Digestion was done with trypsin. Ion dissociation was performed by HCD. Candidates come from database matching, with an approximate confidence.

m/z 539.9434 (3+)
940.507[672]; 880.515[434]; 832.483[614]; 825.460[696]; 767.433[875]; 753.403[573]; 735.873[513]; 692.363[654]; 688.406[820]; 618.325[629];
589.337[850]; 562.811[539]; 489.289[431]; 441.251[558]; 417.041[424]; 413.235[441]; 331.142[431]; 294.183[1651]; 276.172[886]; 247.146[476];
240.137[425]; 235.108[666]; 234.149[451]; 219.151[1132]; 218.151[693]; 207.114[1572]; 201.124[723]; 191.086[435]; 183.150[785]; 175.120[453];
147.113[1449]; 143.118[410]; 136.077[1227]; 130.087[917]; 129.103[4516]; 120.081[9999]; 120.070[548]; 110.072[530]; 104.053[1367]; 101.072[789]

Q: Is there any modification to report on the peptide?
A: None to report.

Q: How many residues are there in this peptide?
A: 15 residues in total.

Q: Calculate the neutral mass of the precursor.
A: 1616.808 Da, from (m/z − 1.00728) × 3.

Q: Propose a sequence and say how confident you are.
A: FSMQAIDHVVNSAAK
Confidence: secure

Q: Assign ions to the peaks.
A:
F immonium	120.081
y1-H2O	129.103
a2	207.114
y1	147.113
M immonium	104.053
y1-NH3	130.087
y6	589.337
y7	688.406
Q immonium	101.072
y2-NH3	201.124
y8	825.460
y2	218.151
y9	940.507
b2	235.108
y13++	692.363
y12-NH3++	618.325
y11++	562.811
H immonium	110.072
y14++	735.873
y8++	413.235

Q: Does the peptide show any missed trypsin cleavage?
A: Missed sites: 0.

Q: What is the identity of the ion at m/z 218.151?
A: The signal at m/z 218.151 corresponds to y2, namely the last 2 residues (AK), charge 1+.

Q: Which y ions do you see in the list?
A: y1, y2, y6, y7, y8, y9, y11, y13 and y14.